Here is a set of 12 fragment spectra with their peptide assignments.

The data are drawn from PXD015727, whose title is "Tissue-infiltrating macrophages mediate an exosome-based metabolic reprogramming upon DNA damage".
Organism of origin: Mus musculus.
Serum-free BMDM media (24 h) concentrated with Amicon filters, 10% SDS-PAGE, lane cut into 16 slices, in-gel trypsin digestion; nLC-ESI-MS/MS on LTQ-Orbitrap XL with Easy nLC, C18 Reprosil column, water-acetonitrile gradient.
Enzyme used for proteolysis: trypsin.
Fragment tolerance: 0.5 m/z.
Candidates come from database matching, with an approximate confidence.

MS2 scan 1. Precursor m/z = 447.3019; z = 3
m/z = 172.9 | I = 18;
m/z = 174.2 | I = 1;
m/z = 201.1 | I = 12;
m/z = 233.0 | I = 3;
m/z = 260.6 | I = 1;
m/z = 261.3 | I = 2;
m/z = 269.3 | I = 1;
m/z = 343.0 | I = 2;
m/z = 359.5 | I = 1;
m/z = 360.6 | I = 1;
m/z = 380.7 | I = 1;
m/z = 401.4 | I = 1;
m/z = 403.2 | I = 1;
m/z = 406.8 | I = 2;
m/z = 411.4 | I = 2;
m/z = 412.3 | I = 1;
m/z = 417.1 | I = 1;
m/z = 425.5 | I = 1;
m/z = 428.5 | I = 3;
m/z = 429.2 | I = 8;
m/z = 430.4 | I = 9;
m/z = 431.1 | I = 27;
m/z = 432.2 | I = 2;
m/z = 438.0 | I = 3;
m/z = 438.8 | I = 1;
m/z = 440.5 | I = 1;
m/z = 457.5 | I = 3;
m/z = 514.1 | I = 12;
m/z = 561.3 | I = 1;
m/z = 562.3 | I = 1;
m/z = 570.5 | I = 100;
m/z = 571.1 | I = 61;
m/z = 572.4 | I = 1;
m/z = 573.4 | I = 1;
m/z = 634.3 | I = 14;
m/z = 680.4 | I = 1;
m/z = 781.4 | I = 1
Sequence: SIILTIPKITIK
Assignment confidence: 0.90
Mods: none; Theoretical neutral mass: 1338.8850 Da; Precursor error: -0.9 ppm; Share of listed intensity explained: 48%; Organism: Mus musculus
Annotation: 570.5 = y10^2+, 172.9 = a2, 514.1 = y9^2+, 201.1 = b2, 457.5 = y8^2+

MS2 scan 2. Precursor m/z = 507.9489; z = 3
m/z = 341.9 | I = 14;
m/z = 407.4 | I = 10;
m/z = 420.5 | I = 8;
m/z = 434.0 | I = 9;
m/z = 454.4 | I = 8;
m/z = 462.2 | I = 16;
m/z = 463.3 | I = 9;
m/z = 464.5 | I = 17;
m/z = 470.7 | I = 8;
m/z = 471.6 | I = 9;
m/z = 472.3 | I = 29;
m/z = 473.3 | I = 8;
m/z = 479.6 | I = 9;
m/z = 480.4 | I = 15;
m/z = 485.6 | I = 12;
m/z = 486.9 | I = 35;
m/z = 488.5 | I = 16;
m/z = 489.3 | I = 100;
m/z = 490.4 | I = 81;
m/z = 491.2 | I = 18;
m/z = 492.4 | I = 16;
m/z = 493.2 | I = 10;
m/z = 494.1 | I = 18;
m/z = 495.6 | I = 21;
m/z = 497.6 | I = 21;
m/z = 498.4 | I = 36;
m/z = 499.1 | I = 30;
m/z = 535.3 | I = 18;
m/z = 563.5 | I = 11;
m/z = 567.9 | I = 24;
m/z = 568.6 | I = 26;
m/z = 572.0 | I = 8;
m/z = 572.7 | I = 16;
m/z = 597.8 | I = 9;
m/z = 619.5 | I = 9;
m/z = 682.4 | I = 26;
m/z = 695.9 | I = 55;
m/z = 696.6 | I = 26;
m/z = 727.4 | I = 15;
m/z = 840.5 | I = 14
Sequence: KVDEAIALFQKM[Oxidation]L
Assignment confidence: 0.99
Mods: oxidation on M12; Theoretical neutral mass: 1520.8273 Da; Precursor error: -1.6 ppm; Share of listed intensity explained: 25%; Organism: Mus musculus
Annotation: 695.9 = b12^2+, 472.3 = b4, 682.4 = y5, 535.3 = y4, 727.4 = b7, 341.9 = y5^2+, 840.5 = b8, 407.4 = y3, 434.0 = y7^2+, 473.3 = b4 isotope, 420.5 = b8^2+, 454.4 = b4-18

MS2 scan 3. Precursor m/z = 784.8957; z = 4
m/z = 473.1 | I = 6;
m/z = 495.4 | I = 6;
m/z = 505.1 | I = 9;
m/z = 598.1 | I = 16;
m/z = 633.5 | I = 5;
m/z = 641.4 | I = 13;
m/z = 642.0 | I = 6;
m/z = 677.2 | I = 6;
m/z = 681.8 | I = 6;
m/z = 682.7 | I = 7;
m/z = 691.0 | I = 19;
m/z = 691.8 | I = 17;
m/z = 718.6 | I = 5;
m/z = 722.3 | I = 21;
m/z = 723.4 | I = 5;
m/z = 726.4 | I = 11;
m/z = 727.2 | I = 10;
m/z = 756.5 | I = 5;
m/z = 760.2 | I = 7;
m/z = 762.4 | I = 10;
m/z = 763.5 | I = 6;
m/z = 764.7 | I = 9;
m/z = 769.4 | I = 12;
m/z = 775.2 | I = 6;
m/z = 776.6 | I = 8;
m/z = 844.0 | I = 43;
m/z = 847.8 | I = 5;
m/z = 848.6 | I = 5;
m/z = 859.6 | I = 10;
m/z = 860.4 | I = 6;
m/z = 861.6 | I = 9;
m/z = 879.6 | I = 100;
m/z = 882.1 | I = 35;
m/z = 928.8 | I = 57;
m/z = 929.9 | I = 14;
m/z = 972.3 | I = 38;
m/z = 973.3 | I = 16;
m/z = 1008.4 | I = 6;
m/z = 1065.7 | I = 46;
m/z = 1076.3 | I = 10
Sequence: DKNHPAVVM[Oxidation]WSVANEPSSALKPAAYYFK
Assignment confidence: 0.90
Mods: oxidation on M9; Theoretical neutral mass: 3135.5488 Da; Precursor error: +1.6 ppm; Share of listed intensity explained: 32%; Organism: Mus musculus
Annotation: 928.8 = y17^2+, 972.3 = y18^2+, 691.0 = b12^2+, 598.1 = b10^2+ or b16^3+, 641.4 = b11^2+, 726.4 = b13^2+, 859.6 = y7, 762.4 = y6 or b7, 861.6 = b8, 505.1 = b9^2+, 860.4 = y7 isotope, 495.4 = b4

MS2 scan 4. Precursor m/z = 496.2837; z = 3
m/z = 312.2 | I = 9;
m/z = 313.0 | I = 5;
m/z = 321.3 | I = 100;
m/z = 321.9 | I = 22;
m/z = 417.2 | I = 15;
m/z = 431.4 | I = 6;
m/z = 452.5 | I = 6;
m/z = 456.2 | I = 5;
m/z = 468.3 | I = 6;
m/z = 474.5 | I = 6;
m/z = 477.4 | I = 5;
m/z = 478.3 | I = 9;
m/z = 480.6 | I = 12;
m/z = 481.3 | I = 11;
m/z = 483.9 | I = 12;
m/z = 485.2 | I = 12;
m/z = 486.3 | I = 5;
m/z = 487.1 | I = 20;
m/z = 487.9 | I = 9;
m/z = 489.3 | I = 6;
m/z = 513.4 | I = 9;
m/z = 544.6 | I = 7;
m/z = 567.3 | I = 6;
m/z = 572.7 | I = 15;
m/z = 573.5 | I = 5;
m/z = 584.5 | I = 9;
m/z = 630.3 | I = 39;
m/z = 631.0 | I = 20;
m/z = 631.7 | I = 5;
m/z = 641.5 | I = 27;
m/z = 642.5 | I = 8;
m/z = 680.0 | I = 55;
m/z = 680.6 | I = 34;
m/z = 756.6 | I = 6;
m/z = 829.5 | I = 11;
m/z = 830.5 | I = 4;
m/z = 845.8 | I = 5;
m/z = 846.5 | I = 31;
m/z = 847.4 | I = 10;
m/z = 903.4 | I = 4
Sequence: KVDAAVFDPLRQK
Assignment confidence: 0.99
Mods: none; Theoretical neutral mass: 1485.8304 Da; Precursor error: -0.7 ppm; Share of listed intensity explained: 55%; Organism: Mus musculus
Annotation: 321.3 = y5^2+, 680.0 = y12^2+, 630.3 = y11^2+, 846.5 = b8, 641.5 = y5, 485.2 = b5, 847.4 = b8 isotope, 584.5 = b6, 642.5 = y5 isotope, 544.6 = y4, 756.6 = y6, 468.3 = b5-17, 452.5 = y7^2+, 431.4 = y3, 903.4 = y7

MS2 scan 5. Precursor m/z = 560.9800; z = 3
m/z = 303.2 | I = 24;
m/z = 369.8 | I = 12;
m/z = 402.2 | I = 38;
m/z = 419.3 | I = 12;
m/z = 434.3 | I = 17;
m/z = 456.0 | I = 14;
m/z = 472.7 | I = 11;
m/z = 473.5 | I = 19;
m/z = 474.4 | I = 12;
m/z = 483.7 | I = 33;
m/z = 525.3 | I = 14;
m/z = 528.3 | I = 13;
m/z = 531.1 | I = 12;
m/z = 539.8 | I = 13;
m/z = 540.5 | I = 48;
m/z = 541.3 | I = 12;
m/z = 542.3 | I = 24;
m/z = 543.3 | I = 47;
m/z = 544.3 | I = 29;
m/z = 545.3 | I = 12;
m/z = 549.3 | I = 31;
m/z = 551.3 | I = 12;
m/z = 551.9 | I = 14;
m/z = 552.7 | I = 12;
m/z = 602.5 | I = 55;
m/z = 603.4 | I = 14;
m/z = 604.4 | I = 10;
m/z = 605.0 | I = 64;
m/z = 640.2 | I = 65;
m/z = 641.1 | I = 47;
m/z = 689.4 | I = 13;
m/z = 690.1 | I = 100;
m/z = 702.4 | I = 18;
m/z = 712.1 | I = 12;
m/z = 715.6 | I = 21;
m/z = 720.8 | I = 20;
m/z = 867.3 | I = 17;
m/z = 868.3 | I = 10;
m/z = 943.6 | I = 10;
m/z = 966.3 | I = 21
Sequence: KISQAPLLDYPPNPK
Assignment confidence: 0.85
Mods: none; Theoretical neutral mass: 1679.9247 Da; Precursor error: -3.9 ppm; Share of listed intensity explained: 9%
Annotation: 483.7 = b9^2+, 966.3 = b9, 551.9 = y5, 528.3 = b5, 369.8 = b7^2+

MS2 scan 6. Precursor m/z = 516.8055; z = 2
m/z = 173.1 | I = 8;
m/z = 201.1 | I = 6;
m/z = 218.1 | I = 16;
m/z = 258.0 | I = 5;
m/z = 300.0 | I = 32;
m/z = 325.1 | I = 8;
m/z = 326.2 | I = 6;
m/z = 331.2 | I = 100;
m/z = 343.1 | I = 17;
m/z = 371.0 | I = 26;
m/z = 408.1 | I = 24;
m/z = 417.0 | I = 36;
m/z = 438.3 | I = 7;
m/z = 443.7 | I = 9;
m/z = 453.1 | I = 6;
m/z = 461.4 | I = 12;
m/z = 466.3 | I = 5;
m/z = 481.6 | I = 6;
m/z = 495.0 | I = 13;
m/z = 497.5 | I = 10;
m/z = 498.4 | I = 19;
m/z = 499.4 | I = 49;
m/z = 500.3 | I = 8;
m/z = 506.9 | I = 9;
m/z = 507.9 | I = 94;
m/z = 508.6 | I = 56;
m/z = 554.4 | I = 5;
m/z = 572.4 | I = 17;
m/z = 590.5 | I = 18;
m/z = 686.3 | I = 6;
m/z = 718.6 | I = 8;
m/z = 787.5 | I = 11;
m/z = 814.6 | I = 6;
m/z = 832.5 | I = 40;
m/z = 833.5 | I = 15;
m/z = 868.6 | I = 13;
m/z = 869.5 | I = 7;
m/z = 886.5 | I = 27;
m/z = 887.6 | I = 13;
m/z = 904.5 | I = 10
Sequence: TVNKESKVK
Assignment confidence: 0.99
Mods: none; Theoretical neutral mass: 1031.5975 Da; Precursor error: -1.0 ppm; Share of listed intensity explained: 43%; Organism: Mus musculus
Annotation: 507.9 = p-18^2+, 832.5 = y7, 417.0 = y7^2+, 886.5 = b8, 590.5 = y5, 572.4 = b5, 833.5 = y7 isotope, 887.6 = b8 isotope, 868.6 = b8-18, 461.4 = y4, 787.5 = b7, 173.1 = a2, 718.6 = y6, 814.6 = y7-18, 201.1 = b2, 554.4 = b5-18, 466.3 = y8^2+

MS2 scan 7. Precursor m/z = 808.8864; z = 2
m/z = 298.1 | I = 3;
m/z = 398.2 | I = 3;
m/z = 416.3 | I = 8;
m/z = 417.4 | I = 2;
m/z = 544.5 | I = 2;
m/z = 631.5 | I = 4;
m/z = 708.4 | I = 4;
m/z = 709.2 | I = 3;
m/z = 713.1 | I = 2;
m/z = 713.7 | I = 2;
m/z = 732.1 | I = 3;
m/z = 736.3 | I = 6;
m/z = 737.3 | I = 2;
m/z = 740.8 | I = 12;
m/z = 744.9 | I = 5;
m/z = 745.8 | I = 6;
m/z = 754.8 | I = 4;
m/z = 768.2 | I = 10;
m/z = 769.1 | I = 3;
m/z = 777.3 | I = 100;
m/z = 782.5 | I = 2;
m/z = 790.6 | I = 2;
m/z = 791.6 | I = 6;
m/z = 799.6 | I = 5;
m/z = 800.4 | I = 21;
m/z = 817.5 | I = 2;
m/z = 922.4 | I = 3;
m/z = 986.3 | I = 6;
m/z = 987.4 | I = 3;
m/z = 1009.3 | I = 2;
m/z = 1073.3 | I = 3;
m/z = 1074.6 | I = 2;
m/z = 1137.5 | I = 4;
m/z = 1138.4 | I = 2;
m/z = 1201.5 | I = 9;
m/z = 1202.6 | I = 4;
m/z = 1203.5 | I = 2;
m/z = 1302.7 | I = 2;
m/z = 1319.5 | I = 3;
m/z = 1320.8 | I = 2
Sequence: HC[Carbamidomethyl]QQM[Oxidation]VWSKPTAK
Assignment confidence: 0.99
Mods: carbamidomethylation on C2 and oxidation on M5; Theoretical neutral mass: 1615.7599 Da; Precursor error: -1.0 ppm; Share of listed intensity explained: 22%; Organism: Mus musculus
Annotation: 740.8 = y12^2+, 1201.5 = b9, 416.3 = y4, 986.3 = b7, 1202.6 = b9 isotope, 631.5 = y6, 987.4 = b7 isotope, 298.1 = b2, 1319.5 = y11, 1073.3 = b8, 544.5 = y5, 417.4 = y4 isotope

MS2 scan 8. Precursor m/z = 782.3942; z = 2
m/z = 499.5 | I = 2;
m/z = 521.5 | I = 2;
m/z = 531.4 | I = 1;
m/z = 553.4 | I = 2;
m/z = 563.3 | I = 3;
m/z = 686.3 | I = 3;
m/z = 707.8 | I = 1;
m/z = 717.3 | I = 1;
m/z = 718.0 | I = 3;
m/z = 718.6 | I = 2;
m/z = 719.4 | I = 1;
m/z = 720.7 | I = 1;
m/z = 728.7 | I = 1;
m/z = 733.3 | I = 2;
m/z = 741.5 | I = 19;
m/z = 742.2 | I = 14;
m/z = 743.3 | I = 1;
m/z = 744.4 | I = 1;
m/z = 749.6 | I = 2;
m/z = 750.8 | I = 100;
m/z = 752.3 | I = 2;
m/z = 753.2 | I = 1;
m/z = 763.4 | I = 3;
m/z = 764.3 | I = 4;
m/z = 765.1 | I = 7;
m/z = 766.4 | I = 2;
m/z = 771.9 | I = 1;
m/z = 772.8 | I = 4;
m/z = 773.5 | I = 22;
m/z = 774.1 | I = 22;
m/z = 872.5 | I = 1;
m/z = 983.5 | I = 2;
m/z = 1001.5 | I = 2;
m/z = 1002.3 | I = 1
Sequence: ETVEREKEQM[Oxidation]LR
Assignment confidence: 0.90
Mods: oxidation on M10; Theoretical neutral mass: 1562.7723 Da; Precursor error: +1.0 ppm; Share of listed intensity explained: 14%; Organism: Mus musculus
Annotation: 773.5 = p-18^2+, 563.3 = y4, 718.0 = y11^2+, 553.4 = y8^2+, 1001.5 = b8, 1002.3 = b8 isotope

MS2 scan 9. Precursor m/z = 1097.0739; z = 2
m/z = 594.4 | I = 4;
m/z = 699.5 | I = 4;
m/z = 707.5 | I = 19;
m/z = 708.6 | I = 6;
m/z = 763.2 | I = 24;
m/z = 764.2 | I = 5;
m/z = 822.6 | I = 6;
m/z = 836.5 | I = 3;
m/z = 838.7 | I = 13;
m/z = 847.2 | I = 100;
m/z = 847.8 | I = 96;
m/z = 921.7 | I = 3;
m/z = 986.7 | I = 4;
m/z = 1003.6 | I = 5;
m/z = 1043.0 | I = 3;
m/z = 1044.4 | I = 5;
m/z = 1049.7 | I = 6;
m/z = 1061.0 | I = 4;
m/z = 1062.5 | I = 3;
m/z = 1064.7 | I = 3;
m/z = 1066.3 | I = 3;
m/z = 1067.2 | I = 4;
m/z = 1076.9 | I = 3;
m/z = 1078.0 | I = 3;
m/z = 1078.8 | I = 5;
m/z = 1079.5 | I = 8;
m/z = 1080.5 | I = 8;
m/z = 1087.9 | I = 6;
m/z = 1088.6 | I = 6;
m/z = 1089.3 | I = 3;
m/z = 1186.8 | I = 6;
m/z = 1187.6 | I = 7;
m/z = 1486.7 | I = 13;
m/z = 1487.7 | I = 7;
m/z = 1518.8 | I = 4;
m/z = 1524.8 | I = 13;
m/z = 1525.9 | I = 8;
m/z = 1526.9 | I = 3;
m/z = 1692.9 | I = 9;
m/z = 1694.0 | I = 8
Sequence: LGQSDPAPLQHQVDIYQKR
Assignment confidence: 0.90
Mods: none; Theoretical neutral mass: 2192.1338 Da; Precursor error: -0.3 ppm; Share of listed intensity explained: 52%
Annotation: 847.2 = y14^2+, 763.2 = y12^2+, 707.5 = y5, 1524.8 = y12, 1486.7 = b14, 1692.9 = y14, 1694.0 = y14 isotope, 1525.9 = y12 isotope, 1487.7 = b14 isotope, 1186.8 = y9, 1049.7 = y8, 822.6 = y6, 708.6 = y5 isotope, 594.4 = y4, 921.7 = y7

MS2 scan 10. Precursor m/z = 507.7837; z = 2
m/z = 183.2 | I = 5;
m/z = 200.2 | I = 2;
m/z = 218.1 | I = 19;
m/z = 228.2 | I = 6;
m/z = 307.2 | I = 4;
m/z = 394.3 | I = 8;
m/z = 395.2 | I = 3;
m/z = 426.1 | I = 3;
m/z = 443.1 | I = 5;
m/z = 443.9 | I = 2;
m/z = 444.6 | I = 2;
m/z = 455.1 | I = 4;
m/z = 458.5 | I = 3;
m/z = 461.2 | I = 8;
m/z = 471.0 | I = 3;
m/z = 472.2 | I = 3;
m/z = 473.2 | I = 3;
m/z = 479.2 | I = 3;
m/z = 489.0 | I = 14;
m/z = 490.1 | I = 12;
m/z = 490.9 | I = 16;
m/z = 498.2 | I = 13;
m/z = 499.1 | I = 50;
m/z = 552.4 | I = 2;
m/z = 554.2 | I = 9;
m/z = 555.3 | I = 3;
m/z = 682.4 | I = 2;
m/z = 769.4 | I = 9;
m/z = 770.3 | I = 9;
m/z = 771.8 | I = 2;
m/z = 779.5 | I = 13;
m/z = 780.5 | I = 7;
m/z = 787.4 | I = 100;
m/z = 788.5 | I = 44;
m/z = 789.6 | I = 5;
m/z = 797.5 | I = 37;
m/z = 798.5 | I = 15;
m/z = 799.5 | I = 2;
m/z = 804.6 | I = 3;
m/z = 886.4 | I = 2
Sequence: VKPNDKDAK
Assignment confidence: 0.99
Mods: none; Theoretical neutral mass: 1013.5506 Da; Precursor error: +2.3 ppm; Share of listed intensity explained: 74%; Organism: Mus musculus
Annotation: 787.4 = y7, 499.1 = p-18^2+, 788.5 = y7 isotope, 797.5 = b7, 218.1 = y2, 798.5 = b7 isotope, 779.5 = b7-18, 554.2 = b5, 770.3 = y7-17, 769.4 = y7-18 or a7, 394.3 = y7^2+, 461.2 = y4, 228.2 = b2, 307.2 = b3-18, 458.5 = y8^2+, 555.3 = b5 isotope, 682.4 = b6

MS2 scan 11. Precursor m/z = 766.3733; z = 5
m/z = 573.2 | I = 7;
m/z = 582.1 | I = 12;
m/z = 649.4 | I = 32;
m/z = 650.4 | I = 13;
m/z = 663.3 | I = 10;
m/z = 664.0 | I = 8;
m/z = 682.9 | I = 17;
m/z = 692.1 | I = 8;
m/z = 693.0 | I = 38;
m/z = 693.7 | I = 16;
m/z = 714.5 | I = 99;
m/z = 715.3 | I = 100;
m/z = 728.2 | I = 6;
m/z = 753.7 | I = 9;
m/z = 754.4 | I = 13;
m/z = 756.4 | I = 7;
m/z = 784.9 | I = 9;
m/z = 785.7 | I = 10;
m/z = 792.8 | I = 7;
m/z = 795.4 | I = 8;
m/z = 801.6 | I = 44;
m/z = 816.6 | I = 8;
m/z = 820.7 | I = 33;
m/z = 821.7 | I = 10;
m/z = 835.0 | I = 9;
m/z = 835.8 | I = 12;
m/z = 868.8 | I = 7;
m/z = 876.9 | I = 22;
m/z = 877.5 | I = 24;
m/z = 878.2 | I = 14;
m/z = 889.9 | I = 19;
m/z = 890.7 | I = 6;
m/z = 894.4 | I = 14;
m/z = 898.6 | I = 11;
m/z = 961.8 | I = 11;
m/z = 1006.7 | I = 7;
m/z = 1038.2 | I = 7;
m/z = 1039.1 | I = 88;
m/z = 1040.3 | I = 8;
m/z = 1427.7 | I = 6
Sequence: THQKPIIQSEYGADAIPGIHEDPPRM[Oxidation]FSEEYQK
Assignment confidence: 0.90
Mods: oxidation on M26; Theoretical neutral mass: 3826.8261 Da; Precursor error: +1.1 ppm; Share of listed intensity explained: 33%; Organism: Mus musculus
Annotation: 714.5 = y11^2+, 693.0 = y17^3+, 820.7 = b15^2+, 876.9 = b16^2+, 754.4 = y19^3+, 582.1 = b10^2+, 961.8 = y25^3+ or y15^2+, 663.3 = b11^2+, 784.9 = b14^2+, 692.1 = b12^2+, 1427.7 = y11

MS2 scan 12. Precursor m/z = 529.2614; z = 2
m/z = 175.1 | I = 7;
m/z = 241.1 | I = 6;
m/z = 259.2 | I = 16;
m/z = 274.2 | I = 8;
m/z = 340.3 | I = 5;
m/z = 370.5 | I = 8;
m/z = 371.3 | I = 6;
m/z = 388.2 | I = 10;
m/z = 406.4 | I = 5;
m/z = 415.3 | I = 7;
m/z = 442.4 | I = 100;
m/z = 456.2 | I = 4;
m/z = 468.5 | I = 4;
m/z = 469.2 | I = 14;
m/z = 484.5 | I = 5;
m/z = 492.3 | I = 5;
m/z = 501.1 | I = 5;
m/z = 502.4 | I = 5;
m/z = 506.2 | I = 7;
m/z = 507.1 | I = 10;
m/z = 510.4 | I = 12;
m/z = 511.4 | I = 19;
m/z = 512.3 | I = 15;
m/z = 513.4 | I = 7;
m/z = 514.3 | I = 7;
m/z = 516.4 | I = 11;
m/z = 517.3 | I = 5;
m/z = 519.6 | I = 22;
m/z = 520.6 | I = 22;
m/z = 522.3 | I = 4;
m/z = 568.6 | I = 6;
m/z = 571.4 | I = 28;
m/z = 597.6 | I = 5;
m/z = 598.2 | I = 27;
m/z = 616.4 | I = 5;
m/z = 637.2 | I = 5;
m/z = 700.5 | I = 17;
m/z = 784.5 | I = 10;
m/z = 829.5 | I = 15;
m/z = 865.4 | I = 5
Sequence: EVEEEPGLR
Assignment confidence: 0.90
Mods: none; Theoretical neutral mass: 1056.5088 Da; Precursor error: -0.5 ppm; Share of listed intensity explained: 39%
Annotation: 442.4 = y4, 571.4 = y5, 700.5 = y6, 829.5 = y7, 415.3 = y7^2+, 175.1 = y1, 340.3 = b3-18, 616.4 = b5, 865.4 = b8-18